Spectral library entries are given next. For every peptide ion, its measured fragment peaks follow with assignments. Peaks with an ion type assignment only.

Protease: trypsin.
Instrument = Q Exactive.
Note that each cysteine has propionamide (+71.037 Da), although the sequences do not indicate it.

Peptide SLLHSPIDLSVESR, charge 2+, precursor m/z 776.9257
```text
110.072 1000 [imm(H)]
173.129 289 [a2]
175.119 438 [y1]
183.114 82 [b2-H2O]
201.124 343 [b2]
262.149 173 [y2]
296.197 190 [b3-H2O]
338.181 121 [internal-LHS]
423.274 140 [a4]
451.270 198 [b4]
538.301 253 [b5]
577.301 88 [y5]
611.320 366 [y11-H2O^2]
620.326 139 [y11^2]
690.383 282 [y6]
767.912 159 [prec-H2O^2]
863.447 101 [b8]
1015.543 907 [y9]
1102.577 587 [y10]
1239.646 132 [y11]
```
Match probability: 0.99

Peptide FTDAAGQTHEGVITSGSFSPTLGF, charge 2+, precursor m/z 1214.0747
```text
120.081 325 [imm(F)]
129.103 43 [internal-GV-CO]
157.097 43 [internal-GV]
166.087 119 [y1]
171.113 249 [internal-LG]
181.097 440 [internal-PT-H2O]
185.093 61 [internal-SP]
187.144 82 [internal-IT-CO]
199.108 340 [internal-PT]
215.139 104 [internal-IT]
221.129 60 [a2]
223.108 144 [y2]
235.108 66 [internal-SF]
249.123 50 [b2]
268.130 235 [internal-EGV-H2O]
286.140 133 [internal-EGV]
288.117 53 [internal-TDA]
294.181 301 [internal-PTL-H2O]
312.192 169 [internal-PTL]
315.131 53 [internal-DAAG]
336.192 204 [y3]
346.139 48 [b3-H2O]
359.154 57 [internal-TDAA]
364.151 111 [b3]
369.214 155 [internal-PTLG]
371.229 43 [internal-GVIT]
379.162 46 [internal-SGSF]
399.224 87 [internal-EGVI]
435.186 87 [b4]
437.240 55 [y4]
478.232 42 [a5]
506.225 76 [b5]
516.286 52 [y5-H2O]
534.293 1000 [y5]
621.325 230 [y6]
792.354 42 [b8]
821.379 73 [b17-H2O^2]
901.418 42 [a9]
911.401 60 [b9-H2O]
929.412 151 [b9]
938.438 47 [b19-H2O^2]
1058.458 252 [b10]
1115.472 141 [b11]
1196.527 54 [b12-H2O]
1327.630 425 [b13]
1410.668 112 [b14-H2O]
1428.673 98 [b14]
1497.708 61 [b15-H2O]
1515.716 67 [b15]
1572.727 59 [b16]
1641.760 65 [b17-H2O]
1659.766 88 [b17]
1788.826 60 [b18-H2O]
1875.867 135 [b19-H2O]
1893.878 147 [b19]
```
Match probability: 0.99